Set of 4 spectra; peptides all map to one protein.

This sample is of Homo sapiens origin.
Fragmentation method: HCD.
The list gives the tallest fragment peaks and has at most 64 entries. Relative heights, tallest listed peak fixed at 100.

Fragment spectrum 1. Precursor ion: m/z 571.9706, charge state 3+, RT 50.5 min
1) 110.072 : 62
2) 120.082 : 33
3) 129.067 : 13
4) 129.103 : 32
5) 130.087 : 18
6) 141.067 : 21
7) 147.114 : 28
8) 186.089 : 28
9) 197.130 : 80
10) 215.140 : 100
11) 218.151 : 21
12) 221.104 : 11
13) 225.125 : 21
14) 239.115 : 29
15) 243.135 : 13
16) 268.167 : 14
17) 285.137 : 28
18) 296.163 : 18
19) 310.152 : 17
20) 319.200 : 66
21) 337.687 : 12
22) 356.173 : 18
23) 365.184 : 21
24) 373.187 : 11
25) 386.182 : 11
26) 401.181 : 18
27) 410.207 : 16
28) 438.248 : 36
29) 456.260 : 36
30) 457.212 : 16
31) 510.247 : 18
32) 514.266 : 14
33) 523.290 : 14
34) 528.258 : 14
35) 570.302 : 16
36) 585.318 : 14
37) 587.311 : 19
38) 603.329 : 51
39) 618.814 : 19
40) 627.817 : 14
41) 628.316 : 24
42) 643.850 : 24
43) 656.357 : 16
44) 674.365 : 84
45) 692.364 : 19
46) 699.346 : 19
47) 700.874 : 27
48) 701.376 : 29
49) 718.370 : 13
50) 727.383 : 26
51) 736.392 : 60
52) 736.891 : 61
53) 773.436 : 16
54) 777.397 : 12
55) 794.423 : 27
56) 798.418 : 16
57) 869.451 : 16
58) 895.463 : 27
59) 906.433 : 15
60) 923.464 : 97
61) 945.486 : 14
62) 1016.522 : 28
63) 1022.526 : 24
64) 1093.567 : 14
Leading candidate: ELANIRDEVAFHTAK
Reliability: very strong, 99%
Ions assigned:
1) 110.072 : 62 (H immonium)
2) 120.082 : 33 (F immonium)
3) 129.067 : 13 (none)
4) 129.103 : 32 (y1-H2O)
5) 130.087 : 18 (y1-NH3)
6) 141.067 : 21 (none)
7) 147.114 : 28 (y1)
8) 186.089 : 28 (int. AN)
9) 197.130 : 80 (none)
10) 215.140 : 100 (a2)
11) 218.151 : 21 (y2)
12) 221.104 : 11 (int. HT-H2O)
13) 225.125 : 21 (b2-H2O)
14) 239.115 : 29 (int. HT)
15) 243.135 : 13 (b2)
16) 268.167 : 14 (none)
17) 285.137 : 28 (int. FH)
18) 296.163 : 18 (b3-H2O)
19) 310.152 : 17 (int. HTA)
20) 319.200 : 66 (y3)
21) 337.687 : 12 (y6^2+)
22) 356.173 : 18 (int. AFH)
23) 365.184 : 21 (none)
24) 373.187 : 11 (none)
25) 386.182 : 11 (int. FHT)
26) 401.181 : 18 (int. RDE)
27) 410.207 : 16 (b4-H2O)
28) 438.248 : 36 (y4-H2O)
29) 456.260 : 36 (y4)
30) 457.212 : 16 (none)
31) 510.247 : 18 (none)
32) 514.266 : 14 (int. IRDE)
33) 523.290 : 14 (b5-H2O)
34) 528.258 : 14 (none)
35) 570.302 : 16 (none)
36) 585.318 : 14 (y5-H2O)
37) 587.311 : 19 (y10^2+)
38) 603.329 : 51 (y5)
39) 618.814 : 19 (none)
40) 627.817 : 14 (none)
41) 628.316 : 24 (none)
42) 643.850 : 24 (y11^2+)
43) 656.357 : 16 (y6-H2O)
44) 674.365 : 84 (y6)
45) 692.364 : 19 (y12-NH3^2+)
46) 699.346 : 19 (none)
47) 700.874 : 27 (y12^2+)
48) 701.376 : 29 (y12^2+ isotope)
49) 718.370 : 13 (none)
50) 727.383 : 26 (y13-H2O^2+)
51) 736.392 : 60 (y13^2+)
52) 736.891 : 61 (y13^2+ isotope)
53) 773.436 : 16 (y7)
54) 777.397 : 12 (none)
55) 794.423 : 27 (b7-H2O)
56) 798.418 : 16 (none)
57) 869.451 : 16 (none)
58) 895.463 : 27 (none)
59) 906.433 : 15 (none)
60) 923.464 : 97 (b8-H2O)
61) 945.486 : 14 (none)
62) 1016.522 : 28 (none)
63) 1022.526 : 24 (b9-H2O)
64) 1093.567 : 14 (b10-H2O)

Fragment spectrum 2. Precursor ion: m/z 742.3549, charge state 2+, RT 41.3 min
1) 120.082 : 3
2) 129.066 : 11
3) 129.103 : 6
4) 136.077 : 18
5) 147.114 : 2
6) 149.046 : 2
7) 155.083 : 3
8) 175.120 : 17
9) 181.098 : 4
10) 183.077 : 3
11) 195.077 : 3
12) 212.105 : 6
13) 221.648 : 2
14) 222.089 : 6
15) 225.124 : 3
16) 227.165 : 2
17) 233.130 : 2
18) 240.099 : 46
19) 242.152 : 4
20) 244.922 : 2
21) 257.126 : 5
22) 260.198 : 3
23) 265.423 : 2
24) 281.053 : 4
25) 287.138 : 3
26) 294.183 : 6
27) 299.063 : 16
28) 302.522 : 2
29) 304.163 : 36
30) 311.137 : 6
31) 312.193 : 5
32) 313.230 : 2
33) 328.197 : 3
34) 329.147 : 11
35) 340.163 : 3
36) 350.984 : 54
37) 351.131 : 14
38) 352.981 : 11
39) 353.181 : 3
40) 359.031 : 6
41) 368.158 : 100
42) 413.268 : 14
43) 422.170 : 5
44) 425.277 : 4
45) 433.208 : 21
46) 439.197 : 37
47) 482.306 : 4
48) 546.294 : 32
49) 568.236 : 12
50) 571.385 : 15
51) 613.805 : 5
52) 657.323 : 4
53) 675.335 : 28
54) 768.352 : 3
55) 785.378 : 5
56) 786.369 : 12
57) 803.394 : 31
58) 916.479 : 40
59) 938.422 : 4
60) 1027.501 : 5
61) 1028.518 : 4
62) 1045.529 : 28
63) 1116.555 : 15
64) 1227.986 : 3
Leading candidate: [-17.0265]-QQQAELQELEER
Reliability: very strong, 99%
Ions assigned:
1) 120.082 : 3 (none)
2) 129.066 : 11 (none)
3) 129.103 : 6 (none)
4) 136.077 : 18 (none)
5) 147.114 : 2 (none)
6) 149.046 : 2 (none)
7) 155.083 : 3 (none)
8) 175.120 : 17 (y1)
9) 181.098 : 4 (none)
10) 183.077 : 3 (none)
11) 195.077 : 3 (none)
12) 212.105 : 6 (a2)
13) 221.648 : 2 (none)
14) 222.089 : 6 (b2-H2O)
15) 225.124 : 3 (none)
16) 227.165 : 2 (none)
17) 233.130 : 2 (none)
18) 240.099 : 46 (b2)
19) 242.152 : 4 (int. LQ)
20) 244.922 : 2 (none)
21) 257.126 : 5 (int. QQ)
22) 260.198 : 3 (none)
23) 265.423 : 2 (none)
24) 281.053 : 4 (none)
25) 287.138 : 3 (y2-NH3)
26) 294.183 : 6 (none)
27) 299.063 : 16 (none)
28) 302.522 : 2 (none)
29) 304.163 : 36 (y2)
30) 311.137 : 6 (int. QAE-H2O)
31) 312.193 : 5 (none)
32) 313.230 : 2 (none)
33) 328.197 : 3 (none)
34) 329.147 : 11 (int. QAE)
35) 340.163 : 3 (a3)
36) 350.984 : 54 (none)
37) 351.131 : 14 (b3-NH3)
38) 352.981 : 11 (none)
39) 353.181 : 3 (none)
40) 359.031 : 6 (none)
41) 368.158 : 100 (b3)
42) 413.268 : 14 (none)
43) 422.170 : 5 (b4-NH3)
44) 425.277 : 4 (none)
45) 433.208 : 21 (y3)
46) 439.197 : 37 (b4)
47) 482.306 : 4 (none)
48) 546.294 : 32 (y4)
49) 568.236 : 12 (b5)
50) 571.385 : 15 (none)
51) 613.805 : 5 (y10-H2O^2+)
52) 657.323 : 4 (y5-H2O)
53) 675.335 : 28 (y5)
54) 768.352 : 3 (none)
55) 785.378 : 5 (y6-H2O)
56) 786.369 : 12 (y6-NH3)
57) 803.394 : 31 (y6)
58) 916.479 : 40 (y7)
59) 938.422 : 4 (b8)
60) 1027.501 : 5 (none)
61) 1028.518 : 4 (none)
62) 1045.529 : 28 (y8)
63) 1116.555 : 15 (y9)
64) 1227.986 : 3 (none)

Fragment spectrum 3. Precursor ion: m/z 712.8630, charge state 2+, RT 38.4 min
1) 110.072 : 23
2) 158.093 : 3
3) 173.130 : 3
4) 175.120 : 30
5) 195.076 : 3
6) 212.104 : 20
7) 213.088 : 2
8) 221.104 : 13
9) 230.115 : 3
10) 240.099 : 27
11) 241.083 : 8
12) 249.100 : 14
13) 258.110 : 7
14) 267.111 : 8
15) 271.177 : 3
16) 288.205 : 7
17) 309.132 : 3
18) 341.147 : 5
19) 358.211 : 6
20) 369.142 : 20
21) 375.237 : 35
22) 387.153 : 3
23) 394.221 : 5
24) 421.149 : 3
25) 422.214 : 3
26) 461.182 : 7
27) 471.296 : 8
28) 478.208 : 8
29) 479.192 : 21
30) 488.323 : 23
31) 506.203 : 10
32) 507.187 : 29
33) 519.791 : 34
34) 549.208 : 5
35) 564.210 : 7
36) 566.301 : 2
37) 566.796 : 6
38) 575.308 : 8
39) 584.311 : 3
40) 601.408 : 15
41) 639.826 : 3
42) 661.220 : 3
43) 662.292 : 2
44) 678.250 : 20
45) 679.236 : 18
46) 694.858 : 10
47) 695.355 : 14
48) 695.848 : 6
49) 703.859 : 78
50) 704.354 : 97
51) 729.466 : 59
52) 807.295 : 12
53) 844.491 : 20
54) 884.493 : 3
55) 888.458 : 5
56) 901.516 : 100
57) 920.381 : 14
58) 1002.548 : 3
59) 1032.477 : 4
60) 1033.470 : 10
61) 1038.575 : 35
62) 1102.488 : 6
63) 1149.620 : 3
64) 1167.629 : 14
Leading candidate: QEEHGDQLLSIR
Reliability: very strong, 99%
Ions assigned:
1) 110.072 : 23 (H immonium)
2) 158.093 : 3 (y1-NH3)
3) 173.130 : 3 (none)
4) 175.120 : 30 (y1)
5) 195.076 : 3 (none)
6) 212.104 : 20 (none)
7) 213.088 : 2 (none)
8) 221.104 : 13 (none)
9) 230.115 : 3 (a2)
10) 240.099 : 27 (b2-H2O)
11) 241.083 : 8 (b2-NH3)
12) 249.100 : 14 (int. EH-H2O)
13) 258.110 : 7 (b2)
14) 267.111 : 8 (int. EH)
15) 271.177 : 3 (y2-NH3)
16) 288.205 : 7 (y2)
17) 309.132 : 3 (none)
18) 341.147 : 5 (none)
19) 358.211 : 6 (y3-NH3)
20) 369.142 : 20 (b3-H2O)
21) 375.237 : 35 (y3)
22) 387.153 : 3 (b3)
23) 394.221 : 5 (none)
24) 421.149 : 3 (none)
25) 422.214 : 3 (none)
26) 461.182 : 7 (none)
27) 471.296 : 8 (y4-NH3)
28) 478.208 : 8 (none)
29) 479.192 : 21 (none)
30) 488.323 : 23 (y4)
31) 506.203 : 10 (b4-H2O)
32) 507.187 : 29 (b4-NH3)
33) 519.791 : 34 (y9^2+)
34) 549.208 : 5 (none)
35) 564.210 : 7 (b5-NH3)
36) 566.301 : 2 (none)
37) 566.796 : 6 (none)
38) 575.308 : 8 (y10-H2O^2+)
39) 584.311 : 3 (y10^2+)
40) 601.408 : 15 (y5)
41) 639.826 : 3 (y11-H2O^2+)
42) 661.220 : 3 (none)
43) 662.292 : 2 (none)
44) 678.250 : 20 (b6-H2O)
45) 679.236 : 18 (b6-NH3)
46) 694.858 : 10 (none)
47) 695.355 : 14 (none)
48) 695.848 : 6 (none)
49) 703.859 : 78 (p-H2O^2+)
50) 704.354 : 97 (p-NH3^2+)
51) 729.466 : 59 (y6)
52) 807.295 : 12 (b7-NH3)
53) 844.491 : 20 (y7)
54) 884.493 : 3 (y8-NH3)
55) 888.458 : 5 (none)
56) 901.516 : 100 (y8)
57) 920.381 : 14 (b8-NH3)
58) 1002.548 : 3 (none)
59) 1032.477 : 4 (b9-H2O)
60) 1033.470 : 10 (b9-NH3)
61) 1038.575 : 35 (y9)
62) 1102.488 : 6 (none)
63) 1149.620 : 3 (none)
64) 1167.629 : 14 (y10)

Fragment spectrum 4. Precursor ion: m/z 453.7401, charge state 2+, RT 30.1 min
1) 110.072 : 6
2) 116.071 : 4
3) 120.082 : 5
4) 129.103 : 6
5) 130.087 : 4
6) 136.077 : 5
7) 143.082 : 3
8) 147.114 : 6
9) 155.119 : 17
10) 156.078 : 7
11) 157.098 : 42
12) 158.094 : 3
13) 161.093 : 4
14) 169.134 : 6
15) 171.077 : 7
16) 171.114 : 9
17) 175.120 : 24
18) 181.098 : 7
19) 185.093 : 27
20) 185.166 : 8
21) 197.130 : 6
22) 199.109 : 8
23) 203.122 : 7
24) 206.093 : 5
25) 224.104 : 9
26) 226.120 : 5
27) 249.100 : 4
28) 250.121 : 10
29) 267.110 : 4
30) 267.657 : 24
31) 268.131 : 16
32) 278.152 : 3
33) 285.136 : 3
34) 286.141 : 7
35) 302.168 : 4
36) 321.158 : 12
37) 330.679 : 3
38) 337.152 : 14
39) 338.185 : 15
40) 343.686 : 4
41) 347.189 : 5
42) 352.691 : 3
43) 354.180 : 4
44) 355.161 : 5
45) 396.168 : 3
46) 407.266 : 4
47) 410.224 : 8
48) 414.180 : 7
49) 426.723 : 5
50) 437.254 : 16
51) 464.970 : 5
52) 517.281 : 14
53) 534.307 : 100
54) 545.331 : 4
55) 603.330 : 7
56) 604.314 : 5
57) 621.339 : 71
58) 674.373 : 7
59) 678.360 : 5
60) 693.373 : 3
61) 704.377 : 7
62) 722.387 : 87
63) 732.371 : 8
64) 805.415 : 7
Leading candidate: SPTSPVYR
Reliability: very strong, 99%
Ions assigned:
1) 110.072 : 6 (none)
2) 116.071 : 4 (none)
3) 120.082 : 5 (none)
4) 129.103 : 6 (none)
5) 130.087 : 4 (none)
6) 136.077 : 5 (Y immonium)
7) 143.082 : 3 (none)
8) 147.114 : 6 (none)
9) 155.119 : 17 (none)
10) 156.078 : 7 (none)
11) 157.098 : 42 (a2)
12) 158.094 : 3 (y1-NH3)
13) 161.093 : 4 (none)
14) 169.134 : 6 (int. PV-CO)
15) 171.077 : 7 (none)
16) 171.114 : 9 (int. PT-CO)
17) 175.120 : 24 (y1)
18) 181.098 : 7 (int. PT-H2O)
19) 185.093 : 27 (b2)
20) 185.166 : 8 (none)
21) 197.130 : 6 (int. PV)
22) 199.109 : 8 (int. PT)
23) 203.122 : 7 (none)
24) 206.093 : 5 (none)
25) 224.104 : 9 (none)
26) 226.120 : 5 (none)
27) 249.100 : 4 (none)
28) 250.121 : 10 (none)
29) 267.110 : 4 (none)
30) 267.657 : 24 (y4^2+)
31) 268.131 : 16 (b3-H2O)
32) 278.152 : 3 (none)
33) 285.136 : 3 (none)
34) 286.141 : 7 (b3)
35) 302.168 : 4 (y5-H2O^2+)
36) 321.158 : 12 (y2-NH3)
37) 330.679 : 3 (none)
38) 337.152 : 14 (none)
39) 338.185 : 15 (y2)
40) 343.686 : 4 (none)
41) 347.189 : 5 (none)
42) 352.691 : 3 (y6-H2O^2+)
43) 354.180 : 4 (none)
44) 355.161 : 5 (b4-H2O)
45) 396.168 : 3 (none)
46) 407.266 : 4 (none)
47) 410.224 : 8 (y7^2+)
48) 414.180 : 7 (none)
49) 426.723 : 5 (none)
50) 437.254 : 16 (y3)
51) 464.970 : 5 (none)
52) 517.281 : 14 (y4-NH3)
53) 534.307 : 100 (y4)
54) 545.331 : 4 (none)
55) 603.330 : 7 (y5-H2O)
56) 604.314 : 5 (y5-NH3)
57) 621.339 : 71 (y5)
58) 674.373 : 7 (none)
59) 678.360 : 5 (none)
60) 693.373 : 3 (none)
61) 704.377 : 7 (y6-H2O)
62) 722.387 : 87 (y6)
63) 732.371 : 8 (none)
64) 805.415 : 7 (none)

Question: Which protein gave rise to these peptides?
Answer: Microtubule-associated tumor suppressor candidate 2 (MTUS2, Q5JR59).

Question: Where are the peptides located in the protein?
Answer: ELANIRDEVAFHTAK (1053-1067), QQQAELQELEER (1092-1103), QEEHGDQLLSIR (1116-1127), SPTSPVYR (1345-1352).

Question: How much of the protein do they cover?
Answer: The peptides cover 47 of the 1369 residues, i.e. 3%.